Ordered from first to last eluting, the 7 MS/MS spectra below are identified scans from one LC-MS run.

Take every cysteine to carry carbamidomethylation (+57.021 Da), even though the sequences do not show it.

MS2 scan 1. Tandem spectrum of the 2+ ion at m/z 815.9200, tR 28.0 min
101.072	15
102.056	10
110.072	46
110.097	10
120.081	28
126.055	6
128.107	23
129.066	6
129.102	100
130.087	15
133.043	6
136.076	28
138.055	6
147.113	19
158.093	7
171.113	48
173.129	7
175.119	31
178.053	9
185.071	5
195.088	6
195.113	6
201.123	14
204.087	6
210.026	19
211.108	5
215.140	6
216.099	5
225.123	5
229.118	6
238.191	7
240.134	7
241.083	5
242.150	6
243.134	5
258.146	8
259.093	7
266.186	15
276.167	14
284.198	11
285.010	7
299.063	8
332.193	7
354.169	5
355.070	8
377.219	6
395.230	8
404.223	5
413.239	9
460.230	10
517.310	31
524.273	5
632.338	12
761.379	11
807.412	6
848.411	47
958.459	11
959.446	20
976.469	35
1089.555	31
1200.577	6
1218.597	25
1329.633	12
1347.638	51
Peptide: [+42.0106]-LKEELQSEDLQTR - 0.99
Mass error: +2.7 ppm
Bond coverage: 11 of 12
Taxon: Homo sapiens
Measured neutral mass: 1629.825 Da
Assignments:
101.072	15	immonium Q
102.056	10	immonium E
110.072	46	?
110.097	10	?
120.081	28	?
126.055	6	?
128.107	23	a1
129.066	6	?
129.102	100	?
130.087	15	?
133.043	6	?
136.076	28	?
138.055	6	?
147.113	19	?
158.093	7	y1-NH3
171.113	48	?
173.129	7	?
175.119	31	y1
178.053	9	?
185.071	5	?
195.088	6	?
195.113	6	?
201.123	14	int. DL-CO
204.087	6	?
210.026	19	?
211.108	5	?
215.140	6	int. EL-CO
216.099	5	int. QS
225.123	5	int. EL-H2O
229.118	6	int. DL
238.191	7	?
240.134	7	int. KE-H2O
241.083	5	int. EE-H2O
242.150	6	int. LQ
243.134	5	int. EL
258.146	8	int. KE
259.093	7	int. EE
266.186	15	b2-H2O
276.167	14	y2
284.198	11	b2
285.010	7	?
299.063	8	?
332.193	7	?
354.169	5	?
355.070	8	?
377.219	6	?
395.230	8	b3-H2O
404.223	5	y3
413.239	9	b3
460.230	10	?
517.310	31	y4
524.273	5	b4-H2O
632.338	12	y5
761.379	11	y6
807.412	6	precursor-NH3++
848.411	47	y7
958.459	11	y8-H2O
959.446	20	y8-NH3
976.469	35	y8
1089.555	31	y9
1200.577	6	y10-H2O
1218.597	25	y10
1329.633	12	y11-H2O
1347.638	51	y11

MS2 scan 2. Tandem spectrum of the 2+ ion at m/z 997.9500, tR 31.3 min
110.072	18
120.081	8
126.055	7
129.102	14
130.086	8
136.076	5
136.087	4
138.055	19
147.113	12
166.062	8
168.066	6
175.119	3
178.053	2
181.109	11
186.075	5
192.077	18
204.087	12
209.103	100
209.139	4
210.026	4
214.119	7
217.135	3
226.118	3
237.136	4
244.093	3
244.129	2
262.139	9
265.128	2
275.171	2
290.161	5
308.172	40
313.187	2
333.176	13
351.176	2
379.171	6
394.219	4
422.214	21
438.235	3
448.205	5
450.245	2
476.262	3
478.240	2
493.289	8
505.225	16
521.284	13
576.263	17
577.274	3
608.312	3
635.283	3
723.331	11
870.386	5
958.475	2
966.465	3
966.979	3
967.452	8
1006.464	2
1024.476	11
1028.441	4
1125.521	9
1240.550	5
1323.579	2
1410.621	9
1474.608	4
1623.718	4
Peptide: AHVNVSM[+15.9949]DTGPFFAGDADK - 0.99
Mass error: +0.7 ppm
Bond coverage: 16 of 18
Taxon: Homo sapiens
Measured neutral mass: 1993.885 Da
Assignments:
110.072	18	immonium H
120.081	8	immonium F
126.055	7	?
129.102	14	y1-H2O
130.086	8	y1-NH3
136.076	5	?
136.087	4	?
138.055	19	?
147.113	12	y1
166.062	8	?
168.066	6	?
175.119	3	?
178.053	2	?
181.109	11	a2
186.075	5	?
192.077	18	?
204.087	12	?
209.103	100	b2
209.139	4	int. HV-CO
210.026	4	?
214.119	7	int. VN
217.135	3	?
226.118	3	?
237.136	4	int. HV
244.093	3	int. AGD
244.129	2	y2-H2O
262.139	9	y2
265.128	2	?
275.171	2	?
290.161	5	b3-H2O
308.172	40	b3
313.187	2	int. VNV
333.176	13	y3
351.176	2	int. HVN
379.171	6	?
394.219	4	a4
422.214	21	b4
438.235	3	?
448.205	5	y4
450.245	2	int. HVNV
476.262	3	?
478.240	2	?
493.289	8	a5
505.225	16	y5
521.284	13	b5
576.263	17	y6
577.274	3	?
608.312	3	b6
635.283	3	int. PFFAGD
723.331	11	y7
870.386	5	b8
958.475	2	?
966.465	3	?
966.979	3	?
967.452	8	y9
1006.464	2	y10-H2O
1024.476	11	y10
1028.441	4	b10
1125.521	9	?
1240.550	5	y12
1323.579	2	y13-CH4SO
1410.621	9	y14-CH4SO
1474.608	4	y14
1623.718	4	?

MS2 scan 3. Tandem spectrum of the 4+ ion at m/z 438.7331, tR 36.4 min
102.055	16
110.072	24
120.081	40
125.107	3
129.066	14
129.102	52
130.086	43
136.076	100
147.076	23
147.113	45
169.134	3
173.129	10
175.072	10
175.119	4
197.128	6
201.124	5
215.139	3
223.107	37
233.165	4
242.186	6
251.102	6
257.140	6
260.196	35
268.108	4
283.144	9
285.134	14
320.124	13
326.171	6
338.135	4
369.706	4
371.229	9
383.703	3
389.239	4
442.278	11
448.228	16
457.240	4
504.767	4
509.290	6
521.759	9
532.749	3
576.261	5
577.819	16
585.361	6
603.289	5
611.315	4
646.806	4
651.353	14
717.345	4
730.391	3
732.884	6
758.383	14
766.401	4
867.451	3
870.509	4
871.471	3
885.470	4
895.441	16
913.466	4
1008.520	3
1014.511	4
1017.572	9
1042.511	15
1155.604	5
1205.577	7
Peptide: LSSYFHFREPVELK - 0.99
Mass error: -0.5 ppm
Bond coverage: 10 of 13
Taxon: Homo sapiens
Measured neutral mass: 1750.903 Da
Assignments:
102.055	16	immonium E
110.072	24	immonium H
120.081	40	immonium F
125.107	3	?
129.066	14	?
129.102	52	y1-H2O
130.086	43	y1-NH3
136.076	100	immonium Y
147.076	23	int. SS-CO
147.113	45	y1
169.134	3	int. PV-CO
173.129	10	a2
175.072	10	int. SS
175.119	4	?
197.128	6	int. PV
201.124	5	b2
215.139	3	?
223.107	37	int. SY-CO
233.165	4	?
242.186	6	y2-H2O
251.102	6	int. SY
257.140	6	int. FH-CO
260.196	35	y2
268.108	4	?
283.144	9	?
285.134	14	int. FH
320.124	13	int. SSY-H2O
326.171	6	int. EPV
338.135	4	int. SSY
369.706	4	?
371.229	9	y3-H2O
383.703	3	?
389.239	4	y3
442.278	11	?
448.228	16	?
457.240	4	?
504.767	4	?
509.290	6	y8++
521.759	9	?
532.749	3	?
576.261	5	?
577.819	16	y9++
585.361	6	y5
603.289	5	?
611.315	4	?
646.806	4	?
651.353	14	y10++
717.345	4	?
730.391	3	?
732.884	6	y11++
758.383	14	?
766.401	4	?
867.451	3	?
870.509	4	y7
871.471	3	?
885.470	4	?
895.441	16	?
913.466	4	?
1008.520	3	?
1014.511	4	?
1017.572	9	y8
1042.511	15	?
1155.604	5	?
1205.577	7	?

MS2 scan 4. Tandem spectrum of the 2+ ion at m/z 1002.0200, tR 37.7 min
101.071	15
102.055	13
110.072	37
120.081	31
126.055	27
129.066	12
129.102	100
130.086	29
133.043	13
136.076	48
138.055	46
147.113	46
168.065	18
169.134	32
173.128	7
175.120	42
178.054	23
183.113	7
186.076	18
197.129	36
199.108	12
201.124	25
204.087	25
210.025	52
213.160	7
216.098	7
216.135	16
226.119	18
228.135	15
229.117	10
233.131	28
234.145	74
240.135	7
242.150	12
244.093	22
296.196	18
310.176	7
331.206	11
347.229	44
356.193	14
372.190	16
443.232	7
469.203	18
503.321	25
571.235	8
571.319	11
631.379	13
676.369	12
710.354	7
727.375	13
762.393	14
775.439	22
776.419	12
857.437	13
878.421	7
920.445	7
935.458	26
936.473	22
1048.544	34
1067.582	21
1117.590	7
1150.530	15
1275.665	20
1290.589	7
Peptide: KNENLQNLLCGSGAGVISK isolated at M+1 - 0.90
Bond coverage: 10 of 18
Taxon: Homo sapiens
Measured neutral mass: 2002.025 Da (M+1 peak)
Assignments:
101.071	15	immonium Q
102.055	13	immonium E
110.072	37	?
120.081	31	?
126.055	27	?
129.066	12	?
129.102	100	y1-H2O
130.086	29	y1-NH3
133.043	13	immonium C(cam)
136.076	48	?
138.055	46	?
147.113	46	y1
168.065	18	?
169.134	32	?
173.128	7	?
175.120	42	?
178.054	23	?
183.113	7	?
186.076	18	?
197.129	36	?
199.108	12	?
201.124	25	?
204.087	25	?
210.025	52	?
213.160	7	?
216.098	7	int. SGA
216.135	16	y2-H2O
226.119	18	b2-NH3
228.135	15	int. AGV
229.117	10	?
233.131	28	?
234.145	74	y2
240.135	7	?
242.150	12	?
244.093	22	?
296.196	18	?
310.176	7	?
331.206	11	?
347.229	44	y3
356.193	14	int. NLQ
372.190	16	b3
443.232	7	?
469.203	18	b4-NH3
503.321	25	y5
571.235	8	?
571.319	11	?
631.379	13	y7
676.369	12	?
710.354	7	b6-NH3
727.375	13	b6
762.393	14	?
775.439	22	y9
776.419	12	?
857.437	13	?
878.421	7	?
920.445	7	?
935.458	26	y10
936.473	22	?
1048.544	34	y11
1067.582	21	b9
1117.590	7	?
1150.530	15	?
1275.665	20	y13
1290.589	7	?

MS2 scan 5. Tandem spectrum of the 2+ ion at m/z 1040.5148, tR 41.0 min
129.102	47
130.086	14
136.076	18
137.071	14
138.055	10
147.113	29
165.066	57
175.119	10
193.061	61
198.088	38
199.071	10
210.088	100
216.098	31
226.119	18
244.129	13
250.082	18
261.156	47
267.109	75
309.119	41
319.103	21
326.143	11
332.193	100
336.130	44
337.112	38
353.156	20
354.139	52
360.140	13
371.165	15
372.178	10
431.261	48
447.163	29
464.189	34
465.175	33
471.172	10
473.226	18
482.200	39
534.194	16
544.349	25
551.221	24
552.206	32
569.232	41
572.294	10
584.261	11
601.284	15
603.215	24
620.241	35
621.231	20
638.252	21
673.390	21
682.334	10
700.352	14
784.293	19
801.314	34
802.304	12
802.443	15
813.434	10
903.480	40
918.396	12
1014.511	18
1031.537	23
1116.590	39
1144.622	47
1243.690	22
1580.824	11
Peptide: [+42.0106]-QGGSQSSYVLQTEELVANK - 0.99
Mass error: +1.5 ppm
Bond coverage: 11 of 18
Taxon: Homo sapiens
Measured neutral mass: 2079.015 Da
Assignments:
129.102	47	y1-H2O
130.086	14	y1-NH3
136.076	18	immonium Y
137.071	14	?
138.055	10	?
147.113	29	y1
165.066	57	?
175.119	10	?
193.061	61	?
198.088	38	int. SQ-H2O
199.071	10	?
210.088	100	b2-H2O
216.098	31	int. SQ
226.119	18	?
244.129	13	y2-NH3
250.082	18	?
261.156	47	y2
267.109	75	b3-H2O
309.119	41	?
319.103	21	?
326.143	11	?
332.193	100	y3
336.130	44	?
337.112	38	?
353.156	20	?
354.139	52	b4-H2O
360.140	13	int. TEE
371.165	15	?
372.178	10	int. EEL
431.261	48	y4
447.163	29	?
464.189	34	?
465.175	33	?
471.172	10	?
473.226	18	int. TEEL
482.200	39	b5-H2O
534.194	16	?
544.349	25	y5
551.221	24	?
552.206	32	?
569.232	41	b6-H2O
572.294	10	?
584.261	11	?
601.284	15	?
603.215	24	?
620.241	35	?
621.231	20	?
638.252	21	?
673.390	21	y6
682.334	10	?
700.352	14	?
784.293	19	?
801.314	34	?
802.304	12	?
802.443	15	?
813.434	10	?
903.480	40	y8
918.396	12	b9-H2O
1014.511	18	y9-NH3
1031.537	23	y9
1116.590	39	?
1144.622	47	y10
1243.690	22	y11
1580.824	11	y14

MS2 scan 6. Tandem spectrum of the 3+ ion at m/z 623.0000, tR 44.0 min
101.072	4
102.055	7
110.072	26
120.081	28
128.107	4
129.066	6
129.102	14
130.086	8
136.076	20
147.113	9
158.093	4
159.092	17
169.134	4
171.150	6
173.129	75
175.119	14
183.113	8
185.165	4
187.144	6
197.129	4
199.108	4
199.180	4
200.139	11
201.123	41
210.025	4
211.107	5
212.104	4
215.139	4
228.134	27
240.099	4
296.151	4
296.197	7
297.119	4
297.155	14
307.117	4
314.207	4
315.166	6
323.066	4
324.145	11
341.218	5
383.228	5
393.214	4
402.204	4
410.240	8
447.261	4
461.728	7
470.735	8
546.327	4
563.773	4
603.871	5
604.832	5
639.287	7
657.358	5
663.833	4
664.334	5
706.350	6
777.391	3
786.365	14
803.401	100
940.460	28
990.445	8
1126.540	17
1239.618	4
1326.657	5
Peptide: SLLNLSIWHPNQSTTR - 0.99
Mass error: +1.8 ppm
Bond coverage: 9 of 15
Taxon: Homo sapiens
Measured neutral mass: 1865.978 Da
Assignments:
101.072	4	immonium Q
102.055	7	?
110.072	26	immonium H
120.081	28	?
128.107	4	?
129.066	6	?
129.102	14	?
130.086	8	?
136.076	20	?
147.113	9	?
158.093	4	y1-NH3
159.092	17	immonium W
169.134	4	?
171.150	6	?
173.129	75	a2
175.119	14	y1
183.113	8	b2-H2O
185.165	4	?
187.144	6	?
197.129	4	?
199.108	4	?
199.180	4	?
200.139	11	int. LN-CO
201.123	41	b2
210.025	4	?
211.107	5	?
212.104	4	int. PN
215.139	4	?
228.134	27	int. LN
240.099	4	?
296.151	4	int. WH-CO
296.197	7	b3-H2O
297.119	4	?
297.155	14	int. NLS-H2O
307.117	4	?
314.207	4	b3
315.166	6	int. NLS
323.066	4	?
324.145	11	int. WH
341.218	5	int. LLN
383.228	5	?
393.214	4	?
402.204	4	y7++
410.240	8	b4-H2O
447.261	4	?
461.728	7	y8-H2O++
470.735	8	y8++
546.327	4	?
563.773	4	y9++
603.871	5	?
604.832	5	?
639.287	7	?
657.358	5	?
663.833	4	y11++
664.334	5	y11++ isotope
706.350	6	y6
777.391	3	y13++
786.365	14	y7-NH3
803.401	100	y7
940.460	28	y8
990.445	8	?
1126.540	17	y9
1239.618	4	y10
1326.657	5	y11

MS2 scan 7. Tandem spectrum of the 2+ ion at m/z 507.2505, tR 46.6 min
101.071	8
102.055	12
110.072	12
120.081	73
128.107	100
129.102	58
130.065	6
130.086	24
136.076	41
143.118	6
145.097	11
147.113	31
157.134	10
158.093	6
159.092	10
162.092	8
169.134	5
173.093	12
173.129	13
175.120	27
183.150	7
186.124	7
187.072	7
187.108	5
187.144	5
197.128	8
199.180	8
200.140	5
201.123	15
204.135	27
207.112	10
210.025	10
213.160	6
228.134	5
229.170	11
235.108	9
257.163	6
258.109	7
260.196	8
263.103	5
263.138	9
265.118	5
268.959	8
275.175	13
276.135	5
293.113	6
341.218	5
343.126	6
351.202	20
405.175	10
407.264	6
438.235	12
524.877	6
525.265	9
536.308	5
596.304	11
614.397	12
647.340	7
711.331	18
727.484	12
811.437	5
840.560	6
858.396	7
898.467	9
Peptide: [+42.0106]-LFDASSFGK - 0.99
Mass error: -0.1 ppm
Bond coverage: 8 of 8
Taxon: Homo sapiens
Measured neutral mass: 1012.486 Da
Assignments:
101.071	8	?
102.055	12	?
110.072	12	?
120.081	73	immonium F
128.107	100	a1
129.102	58	y1-H2O
130.065	6	?
130.086	24	y1-NH3
136.076	41	?
143.118	6	?
145.097	11	?
147.113	31	y1
157.134	10	?
158.093	6	?
159.092	10	?
162.092	8	?
169.134	5	?
173.093	12	?
173.129	13	?
175.120	27	?
183.150	7	?
186.124	7	y2-H2O
187.072	7	int. DA
187.108	5	y2-NH3
187.144	5	?
197.128	8	?
199.180	8	?
200.140	5	?
201.123	15	?
204.135	27	y2
207.112	10	int. SF-CO
210.025	10	?
213.160	6	?
228.134	5	?
229.170	11	?
235.108	9	int. SF
257.163	6	?
258.109	7	?
260.196	8	?
263.103	5	int. FD
263.138	9	y5++
265.118	5	?
268.959	8	?
275.175	13	a2
276.135	5	?
293.113	6	?
341.218	5	?
343.126	6	?
351.202	20	y3
405.175	10	?
407.264	6	?
438.235	12	y4
524.877	6	?
525.265	9	y5
536.308	5	?
596.304	11	y6
614.397	12	?
647.340	7	?
711.331	18	y7
727.484	12	?
811.437	5	?
840.560	6	?
858.396	7	y8
898.467	9	?

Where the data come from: Origin (species): Homo sapiens. Recorded for this sample: material: ejaculated spermatozoa. Protease used: trypsin. For these spectra the fragmentation method was HCD.